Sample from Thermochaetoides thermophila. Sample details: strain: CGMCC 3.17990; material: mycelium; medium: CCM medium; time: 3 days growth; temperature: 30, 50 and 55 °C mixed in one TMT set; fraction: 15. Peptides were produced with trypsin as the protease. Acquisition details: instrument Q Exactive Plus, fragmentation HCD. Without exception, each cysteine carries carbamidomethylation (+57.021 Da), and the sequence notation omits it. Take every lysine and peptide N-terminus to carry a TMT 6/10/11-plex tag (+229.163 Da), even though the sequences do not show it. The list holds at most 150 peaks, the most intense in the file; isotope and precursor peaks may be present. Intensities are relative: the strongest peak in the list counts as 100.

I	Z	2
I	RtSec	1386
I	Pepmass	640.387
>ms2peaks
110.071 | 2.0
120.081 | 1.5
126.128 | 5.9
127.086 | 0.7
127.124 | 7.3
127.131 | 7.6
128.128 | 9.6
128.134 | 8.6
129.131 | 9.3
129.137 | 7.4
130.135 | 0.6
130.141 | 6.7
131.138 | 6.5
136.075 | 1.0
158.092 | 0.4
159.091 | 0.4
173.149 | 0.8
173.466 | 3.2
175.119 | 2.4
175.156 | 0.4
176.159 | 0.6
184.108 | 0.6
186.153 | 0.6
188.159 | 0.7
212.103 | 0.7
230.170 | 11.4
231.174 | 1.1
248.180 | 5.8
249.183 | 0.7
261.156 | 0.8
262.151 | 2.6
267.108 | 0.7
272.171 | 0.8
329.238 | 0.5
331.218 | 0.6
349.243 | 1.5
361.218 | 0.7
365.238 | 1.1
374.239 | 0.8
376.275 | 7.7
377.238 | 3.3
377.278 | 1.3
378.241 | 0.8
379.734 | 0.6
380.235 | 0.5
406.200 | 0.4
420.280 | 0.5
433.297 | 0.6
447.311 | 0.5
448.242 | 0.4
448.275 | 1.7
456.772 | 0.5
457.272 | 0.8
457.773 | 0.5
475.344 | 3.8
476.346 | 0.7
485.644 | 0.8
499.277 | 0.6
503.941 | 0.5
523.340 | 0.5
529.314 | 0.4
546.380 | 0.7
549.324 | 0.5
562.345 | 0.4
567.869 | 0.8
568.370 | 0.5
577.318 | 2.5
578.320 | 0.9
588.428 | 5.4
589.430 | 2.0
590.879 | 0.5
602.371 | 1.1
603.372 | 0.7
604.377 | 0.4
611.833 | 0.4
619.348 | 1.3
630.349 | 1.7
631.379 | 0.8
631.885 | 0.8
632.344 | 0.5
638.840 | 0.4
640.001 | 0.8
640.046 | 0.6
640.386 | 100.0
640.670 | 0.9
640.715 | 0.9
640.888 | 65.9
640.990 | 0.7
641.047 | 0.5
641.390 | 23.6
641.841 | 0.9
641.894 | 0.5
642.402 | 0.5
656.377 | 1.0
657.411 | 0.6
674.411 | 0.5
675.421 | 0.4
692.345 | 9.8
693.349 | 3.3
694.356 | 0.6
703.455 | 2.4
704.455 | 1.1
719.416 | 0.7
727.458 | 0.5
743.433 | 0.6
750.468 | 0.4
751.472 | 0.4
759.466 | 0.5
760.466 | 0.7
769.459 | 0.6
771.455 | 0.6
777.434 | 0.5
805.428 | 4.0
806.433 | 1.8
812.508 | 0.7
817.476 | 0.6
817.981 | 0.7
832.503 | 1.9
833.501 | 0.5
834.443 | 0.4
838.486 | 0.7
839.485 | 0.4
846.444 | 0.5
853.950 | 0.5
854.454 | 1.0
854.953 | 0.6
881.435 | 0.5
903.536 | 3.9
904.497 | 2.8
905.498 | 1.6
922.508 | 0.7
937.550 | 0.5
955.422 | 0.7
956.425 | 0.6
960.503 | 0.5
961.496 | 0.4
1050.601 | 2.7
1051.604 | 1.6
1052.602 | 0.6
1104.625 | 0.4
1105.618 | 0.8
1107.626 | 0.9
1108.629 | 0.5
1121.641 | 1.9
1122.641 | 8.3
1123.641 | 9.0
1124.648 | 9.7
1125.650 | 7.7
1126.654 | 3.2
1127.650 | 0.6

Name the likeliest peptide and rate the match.
FAEDIVK
Probability correct: 0.99

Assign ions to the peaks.
immonium F = 120.081; reporter ion = 126.128; reporter ion = 127.124; reporter ion = 127.131; reporter ion = 128.128; reporter ion = 128.134; reporter ion = 129.131; reporter ion = 129.137; reporter ion = 130.135; reporter ion = 130.141; reporter ion = 131.138; intact tag = 230.170; intact tag 13C = 231.174; a(1) = 349.243; y(1) = 376.275; b(1) = 377.238; y(1) 13C = 377.278; b(1) 13C = 378.241; a(2) = 420.280; b(2) = 448.275; y(2) = 475.344; y(2) 13C = 476.346; a(3) = 549.324; b(3) = 577.318; b(3) 13C = 578.320; y(3) = 588.428; y(3) 13C = 589.430; precursor-H2O^2 = 631.379; precursor-H2O^2 13C = 631.885; precursor^2 = 640.386; precursor^2 13C = 640.888; precursor^2 13C2 = 641.390; precursor^2 13C3 = 641.894; b(4) = 692.345; b(4) 13C = 693.349; b(4) 13C2 = 694.356; y(4) = 703.455; y(4) 13C = 704.455; a(5) = 777.434; b(5) = 805.428; b(5) 13C = 806.433; y(5) = 832.503; y(5) 13C = 833.501; y(6) = 903.536; b(6) = 904.497; b(6) 13C = 905.498